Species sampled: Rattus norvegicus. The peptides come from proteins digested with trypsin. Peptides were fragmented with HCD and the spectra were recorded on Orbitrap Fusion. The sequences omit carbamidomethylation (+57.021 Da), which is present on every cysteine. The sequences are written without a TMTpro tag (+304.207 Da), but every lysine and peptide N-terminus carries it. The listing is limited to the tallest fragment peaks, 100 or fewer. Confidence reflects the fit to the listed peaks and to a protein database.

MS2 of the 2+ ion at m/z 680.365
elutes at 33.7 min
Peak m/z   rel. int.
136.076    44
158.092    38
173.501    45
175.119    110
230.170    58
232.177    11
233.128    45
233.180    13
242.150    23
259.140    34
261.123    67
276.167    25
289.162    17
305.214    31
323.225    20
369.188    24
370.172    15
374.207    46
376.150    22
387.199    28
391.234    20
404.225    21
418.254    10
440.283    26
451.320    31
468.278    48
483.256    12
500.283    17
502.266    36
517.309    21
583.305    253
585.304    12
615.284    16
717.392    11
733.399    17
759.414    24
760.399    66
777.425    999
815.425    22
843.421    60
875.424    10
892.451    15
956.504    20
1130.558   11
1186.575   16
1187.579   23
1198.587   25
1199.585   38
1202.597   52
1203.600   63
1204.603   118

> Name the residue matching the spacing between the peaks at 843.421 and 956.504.
Gap 113.083: leucine or isoleucine (L/I), residue mass 113.084.

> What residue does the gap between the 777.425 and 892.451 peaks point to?
Between the peaks lies a gap of 115.026, matching aspartate (D), for which the residue mass is 115.027.

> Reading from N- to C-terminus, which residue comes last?
Arginine, written R.

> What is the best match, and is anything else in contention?
YDPYLQTR, firm, 99%

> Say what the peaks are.
| m/z | ion |
|---|---|
| 136.076 | immonium Y |
| 158.092 | y1-NH3 |
| 175.119 | y1 |
| 233.128 | internal PY-CO |
| 242.150 | internal LQ |
| 259.140 | y2-NH3 |
| 261.123 | internal PY |
| 276.167 | y2 |
| 305.214 | whole tag |
| 374.207 | internal PYL |
| 376.150 | internal DPY |
| 387.199 | y3-NH3 |
| 404.225 | y3 |
| 440.283 | a1 |
| 468.278 | b1 |
| 500.283 | y4-NH3 |
| 502.266 | internal PYLQ |
| 517.309 | y4 |
| 583.305 | b2 |
| 759.414 | y6-H2O |
| 760.399 | y6-NH3 |
| 777.425 | y6 |
| 815.425 | a4 |
| 843.421 | b4 |
| 875.424 | y7-NH3 |
| 892.451 | y7 |
| 956.504 | b5 |

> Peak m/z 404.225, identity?
Identity of m/z 404.225: y3 - the last 3 residues (QTR), charge 1+.

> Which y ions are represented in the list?
y1, y2, y3, y4, y6 and y7.

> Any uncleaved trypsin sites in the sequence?
Missed sites: 0.